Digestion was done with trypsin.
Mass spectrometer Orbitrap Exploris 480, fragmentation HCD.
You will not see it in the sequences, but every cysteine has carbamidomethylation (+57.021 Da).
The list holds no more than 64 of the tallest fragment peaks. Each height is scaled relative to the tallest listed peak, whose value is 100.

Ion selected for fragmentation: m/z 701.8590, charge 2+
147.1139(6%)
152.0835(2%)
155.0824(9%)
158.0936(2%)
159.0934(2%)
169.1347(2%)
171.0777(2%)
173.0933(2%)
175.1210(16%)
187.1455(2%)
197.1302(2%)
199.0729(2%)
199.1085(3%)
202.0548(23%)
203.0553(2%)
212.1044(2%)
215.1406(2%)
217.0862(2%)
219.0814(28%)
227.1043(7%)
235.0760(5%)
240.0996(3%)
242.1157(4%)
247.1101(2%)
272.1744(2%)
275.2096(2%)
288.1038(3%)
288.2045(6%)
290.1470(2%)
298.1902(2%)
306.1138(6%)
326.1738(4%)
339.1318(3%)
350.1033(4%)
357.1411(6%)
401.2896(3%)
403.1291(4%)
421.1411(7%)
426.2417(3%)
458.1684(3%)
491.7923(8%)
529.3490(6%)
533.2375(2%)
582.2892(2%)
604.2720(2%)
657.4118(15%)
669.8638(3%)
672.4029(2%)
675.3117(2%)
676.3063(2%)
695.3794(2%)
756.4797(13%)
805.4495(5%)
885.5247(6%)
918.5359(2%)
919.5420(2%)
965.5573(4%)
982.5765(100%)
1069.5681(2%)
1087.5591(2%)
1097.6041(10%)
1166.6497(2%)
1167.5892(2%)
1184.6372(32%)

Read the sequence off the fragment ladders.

Charge 2+ and m/z 701.8590 put the neutral mass of the precursor at 1401.703 Da.

y ladder as read from the C-terminus, with water plus a proton (19.018) as the base:
y1 175.1210: +156.1032 = R
y2 288.2045: +113.0835 = L/I
y3 401.2896: +113.0851 = L/I
y4 529.3490: +128.0594 = Q
y5 657.4118: +128.0628 = Q
y6 756.4797: +99.0679 = V
y7 885.5247: +129.0450 = E
y8 982.5765: +97.0518 = P
y9 1097.6041: +115.0276 = D
y10 1184.6372: +87.0331 = S
From the last y ion to the intact peptide (MH+): 218.07 = a gap, perhaps A + M(+15.99), or M + S

b ions read from the N-terminal end; the starting point is a proton (1.007):
b2 219.0814: +218.0741 = a gap, perhaps A + M(+15.99), or M + S
b3 306.1138: +87.0324 = S
b4 421.1411: +115.0273 = D

That gives {218.0741}SDPEVQQLLR; these steps do not settle the rest. L stands for leucine or isoleucine, which have the same mass.

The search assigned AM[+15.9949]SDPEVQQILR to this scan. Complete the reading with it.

The gap of 218.0741 is AM[+15.9949], calculated 218.073.
Calculated mass 1401.692 Da; observed 1401.703 Da.

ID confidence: confident
Annotated peaks: y8 at 982.5765, y10 at 1184.6372, b2 at 219.0814, y1 at 175.1210, y5 at 657.4118, y6 at 756.4797, y9 at 1097.6041, b2-CH4SO at 155.0824, y8++ at 491.7923, int PE at 227.1043, b4 at 421.1411, y2 at 288.2045, y7 at 885.5247, y4 at 529.3490, b3 at 306.1138, b4-CH4SO at 357.1411, int M[+15.9949]S at 235.0760, int M[+15.9949]SD at 350.1033, y8-NH3 at 965.5573, b4-H2O at 403.1291, b3-CH4SO at 242.1157, int PEV at 326.1738, y3 at 401.2896, p-CH4SO++ at 669.8638, b3-H2O at 288.1038, int PE-CO at 199.1085, int PEVQQ at 582.2892, int PEVQQI at 695.3794, y1-NH3 at 158.0936